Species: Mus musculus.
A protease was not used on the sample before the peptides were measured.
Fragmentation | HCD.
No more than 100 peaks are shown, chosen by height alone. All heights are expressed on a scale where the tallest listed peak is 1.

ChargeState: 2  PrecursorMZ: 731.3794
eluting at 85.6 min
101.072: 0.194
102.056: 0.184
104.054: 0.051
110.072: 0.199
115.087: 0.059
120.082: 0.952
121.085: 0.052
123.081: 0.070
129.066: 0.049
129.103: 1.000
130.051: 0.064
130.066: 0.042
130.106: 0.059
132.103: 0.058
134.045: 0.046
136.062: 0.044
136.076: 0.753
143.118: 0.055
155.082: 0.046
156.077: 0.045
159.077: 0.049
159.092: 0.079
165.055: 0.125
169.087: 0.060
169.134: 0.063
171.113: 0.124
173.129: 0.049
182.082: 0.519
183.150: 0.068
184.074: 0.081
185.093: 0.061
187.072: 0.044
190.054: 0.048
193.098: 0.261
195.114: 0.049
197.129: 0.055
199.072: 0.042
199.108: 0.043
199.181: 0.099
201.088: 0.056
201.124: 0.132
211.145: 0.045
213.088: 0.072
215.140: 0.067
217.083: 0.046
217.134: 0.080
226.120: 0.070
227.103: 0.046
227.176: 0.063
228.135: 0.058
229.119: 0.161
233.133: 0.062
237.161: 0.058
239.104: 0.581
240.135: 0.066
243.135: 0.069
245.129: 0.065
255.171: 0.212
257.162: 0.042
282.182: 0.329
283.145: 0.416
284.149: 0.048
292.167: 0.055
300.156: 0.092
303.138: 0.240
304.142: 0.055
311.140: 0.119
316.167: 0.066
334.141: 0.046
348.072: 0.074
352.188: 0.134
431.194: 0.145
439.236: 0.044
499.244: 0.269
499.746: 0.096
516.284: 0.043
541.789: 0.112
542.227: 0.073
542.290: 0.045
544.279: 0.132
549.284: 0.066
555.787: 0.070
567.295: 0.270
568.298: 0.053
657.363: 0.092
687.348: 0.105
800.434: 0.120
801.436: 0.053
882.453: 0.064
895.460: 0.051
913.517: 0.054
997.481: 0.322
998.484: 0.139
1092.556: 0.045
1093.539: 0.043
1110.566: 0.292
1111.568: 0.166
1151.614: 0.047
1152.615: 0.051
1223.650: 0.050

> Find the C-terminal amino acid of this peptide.
The residue is tyrosine (Y).

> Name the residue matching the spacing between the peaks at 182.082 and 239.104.
The distance between the peaks is 57.022, which fits the residue mass of glycine (G), 57.021.

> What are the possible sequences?
#1 FYKQPFADLIGY, probability 99%

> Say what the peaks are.
m/z 120.082: immonium F
m/z 136.076: immonium Y
m/z 239.104: y2
m/z 182.082: y1
m/z 283.145: a2
m/z 997.481: b8
m/z 1110.566: b9
m/z 567.295: b4
m/z 499.244: b8²⁺
m/z 101.072: immonium Q
m/z 1111.568: b9 iso1
m/z 229.119: int(DL)
m/z 431.194: int(PFAD)
m/z 998.484: b8 iso1
m/z 352.188: y3
m/z 544.279: int(PFADL)
m/z 201.124: int(DL-CO)
m/z 171.113: int(IG)
m/z 311.140: b2
m/z 199.181: int(LI-CO)
m/z 499.746: b8²⁺ iso1
m/z 300.156: int(ADL)
m/z 657.363: int(PFADLI)
m/z 217.134: int(PF-CO)
m/z 555.787: b9²⁺
m/z 226.120: int(QP)
m/z 316.167: int(PFA)
m/z 549.284: b4-H2O
m/z 245.129: int(PF)
m/z 882.453: b7
m/z 227.176: int(LI)
m/z 143.118: int(IG-CO)
m/z 292.167: int(YK)
m/z 568.298: b4 iso1
m/z 121.085: immonium F iso1
m/z 1152.615: y10 iso1
m/z 895.460: y8
m/z 1223.650: b10
m/z 159.077: int(AD-CO)
m/z 284.149: a2 iso1
m/z 1151.614: y10
m/z 334.141: int(FAD)
m/z 1092.556: b9-H2O
m/z 187.072: int(AD)
m/z 439.236: b3
m/z 1093.539: b9-NH3
m/z 257.162: int(KQ)